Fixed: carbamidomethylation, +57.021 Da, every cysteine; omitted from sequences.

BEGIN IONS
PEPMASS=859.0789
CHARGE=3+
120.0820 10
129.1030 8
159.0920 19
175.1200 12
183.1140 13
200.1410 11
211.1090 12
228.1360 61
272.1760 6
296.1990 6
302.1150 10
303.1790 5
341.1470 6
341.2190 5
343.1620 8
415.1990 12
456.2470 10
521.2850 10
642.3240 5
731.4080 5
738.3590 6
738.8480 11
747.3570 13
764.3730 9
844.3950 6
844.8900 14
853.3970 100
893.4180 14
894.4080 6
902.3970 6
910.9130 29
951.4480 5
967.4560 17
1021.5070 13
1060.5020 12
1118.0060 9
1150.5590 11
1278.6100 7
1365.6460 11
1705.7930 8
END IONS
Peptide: LNLDWIDPDQSQEKENEAFQR
Confidence: firm, 99%
Chemical formula: C111H167N31O40 | Mass error: +6.3 ppm | Share of listed intensity explained: 91% | Bonds covered: 16 of 20 | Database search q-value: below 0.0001 | Order not fixed by the main ion series: L1-N2, P8-D9, N16-E17, A18-F19
Peaks accounted for:
y1: 175.1200
y2: 303.1790
y4: 521.2850
y6: 764.3730
y7: 893.4180
y8: 1021.5070
y9: 1150.5590
y10: 1278.6100
y11: 1365.6460
y12++: 747.3570
y14: 1705.7930
y14++: 853.3970
y15++: 910.9130
y16++: 967.4560
y17++: 1060.5020
y18++: 1118.0060
b2: 228.1360
b3: 341.2190
b4: 456.2470
b5: 642.3240
y12-H2O++: 738.3590
y12-NH3++: 738.8480
y14-H2O++: 844.3950
y14-NH3++: 844.8900
y15-NH3++: 902.3970
b2-NH3: 211.1090
a2: 200.1410
int(DW): 302.1150
int(PDQ): 341.1470
int(NLD): 343.1620
int(LDW): 415.1990
F immonium: 120.0820
W immonium: 159.0920

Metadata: The biological source of the sample is Arabidopsis thaliana. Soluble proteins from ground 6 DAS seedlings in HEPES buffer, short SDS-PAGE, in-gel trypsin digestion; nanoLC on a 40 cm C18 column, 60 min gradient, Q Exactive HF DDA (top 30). Conditions of this sample: strain: Col-0; genotype: wild type; material: seedlings (cotyledons); treatment: none (no lincomycin); time: 6 days after sowing; extract: soluble protein fraction. The sample was digested using trypsin.